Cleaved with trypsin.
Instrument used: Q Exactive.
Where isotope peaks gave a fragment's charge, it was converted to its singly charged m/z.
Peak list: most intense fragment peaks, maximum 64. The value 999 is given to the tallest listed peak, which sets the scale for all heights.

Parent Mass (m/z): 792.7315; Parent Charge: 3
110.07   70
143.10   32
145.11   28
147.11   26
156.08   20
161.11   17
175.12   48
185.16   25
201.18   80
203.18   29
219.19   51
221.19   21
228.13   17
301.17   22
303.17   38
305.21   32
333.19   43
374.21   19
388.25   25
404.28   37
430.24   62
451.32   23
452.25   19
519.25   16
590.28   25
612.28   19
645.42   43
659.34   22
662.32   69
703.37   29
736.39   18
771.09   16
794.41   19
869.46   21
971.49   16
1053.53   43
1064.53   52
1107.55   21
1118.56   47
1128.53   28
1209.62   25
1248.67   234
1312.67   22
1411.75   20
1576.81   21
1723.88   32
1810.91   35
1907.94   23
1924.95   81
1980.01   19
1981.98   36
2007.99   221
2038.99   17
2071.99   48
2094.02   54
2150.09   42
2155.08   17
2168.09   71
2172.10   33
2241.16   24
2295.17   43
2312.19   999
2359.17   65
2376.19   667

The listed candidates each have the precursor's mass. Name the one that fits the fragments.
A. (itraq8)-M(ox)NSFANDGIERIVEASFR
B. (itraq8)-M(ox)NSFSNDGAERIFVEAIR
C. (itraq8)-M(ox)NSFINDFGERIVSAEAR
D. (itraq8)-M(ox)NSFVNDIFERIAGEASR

D, which is (itraq8)-M(ox)NSFVNDIFERIAGEASR. b and y ions matched to peaks: 6 for A, 6 for B, 6 for C and 13 for D.

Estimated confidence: 99%
Peak assignments:
175.12: y(1)
305.21: whole tag
333.19: y(3)
430.24: y(8) 2+
452.25: b(1)
519.25: y(5)
590.28: y(6)
703.37: y(7)
736.39: b(4)-CH4SO
971.49: y(9)-NH3
1064.53: b(7)-CH4SO
1118.56: y(10)-NH3
1128.53: b(7)
1248.67: y(11)
1576.81: y(14)
1723.88: y(15)
1810.91: y(16)
1907.94: y(17)-NH3
1924.95: y(17)
1980.01: b(15)-CH4SO
2376.19: parent